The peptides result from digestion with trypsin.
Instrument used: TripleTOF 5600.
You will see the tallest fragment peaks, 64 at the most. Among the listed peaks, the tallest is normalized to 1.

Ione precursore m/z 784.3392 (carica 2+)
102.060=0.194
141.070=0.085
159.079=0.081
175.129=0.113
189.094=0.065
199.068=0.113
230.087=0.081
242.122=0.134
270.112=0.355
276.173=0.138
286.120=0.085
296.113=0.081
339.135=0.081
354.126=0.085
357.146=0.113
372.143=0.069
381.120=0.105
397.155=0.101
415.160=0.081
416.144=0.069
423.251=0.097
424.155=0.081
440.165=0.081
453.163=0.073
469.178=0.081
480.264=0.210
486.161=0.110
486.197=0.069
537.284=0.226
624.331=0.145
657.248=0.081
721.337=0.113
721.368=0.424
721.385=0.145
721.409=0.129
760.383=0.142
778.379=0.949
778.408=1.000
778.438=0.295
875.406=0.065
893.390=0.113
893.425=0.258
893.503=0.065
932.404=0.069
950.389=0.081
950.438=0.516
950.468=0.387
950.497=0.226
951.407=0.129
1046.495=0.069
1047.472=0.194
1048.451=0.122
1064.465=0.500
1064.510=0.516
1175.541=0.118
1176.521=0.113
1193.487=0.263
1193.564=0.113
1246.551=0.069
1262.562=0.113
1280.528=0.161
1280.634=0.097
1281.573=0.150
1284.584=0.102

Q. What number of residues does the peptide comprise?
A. 16 residues.

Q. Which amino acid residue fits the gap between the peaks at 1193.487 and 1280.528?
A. Peak-to-peak difference 87.041; matches serine (S), residue mass 87.032.

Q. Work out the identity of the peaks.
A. 276.173 y2+, 423.251 y3+, 480.264 y4+, 537.284 y5+, 624.331 y6+, 721.368 y7+, 778.379 y8+, 893.425 y9+, 950.438 y10+, 1064.465 y11+, 1193.487 y12+, 1280.528 y13+, 159.079 b2+, 760.383 y8-H2O+, 875.406 y9-H2O+, 932.404 y10-H2O+, 1046.495 y11-H2O+, 1047.472 y11-NH3+, 1175.541 y12-H2O+, 1176.521 y12-NH3+, 1262.562 y13-H2O+, 141.070 b2-H2O+, 270.112 b3-H2O+, 357.146 b4-H2O+, 486.197 b5-H2O+, 657.248 b7-H2O+, 416.144 int. ENGD

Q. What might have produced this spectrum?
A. ASESENGDGPSGGFTR (0.99)

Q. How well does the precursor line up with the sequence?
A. Theoretical m/z = 784.3346, thus error = +5.9 ppm.

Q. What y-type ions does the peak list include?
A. y2, y3, y4, y5, y6, y7, y8, y9, y10, y11, y12 and y13.

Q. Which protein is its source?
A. Vesicle-associated protein 1-2 (PVA12_3, A0A3L6F4H1, Zea mays), residues 153 to 168; it is shared, with other genes numbering 1.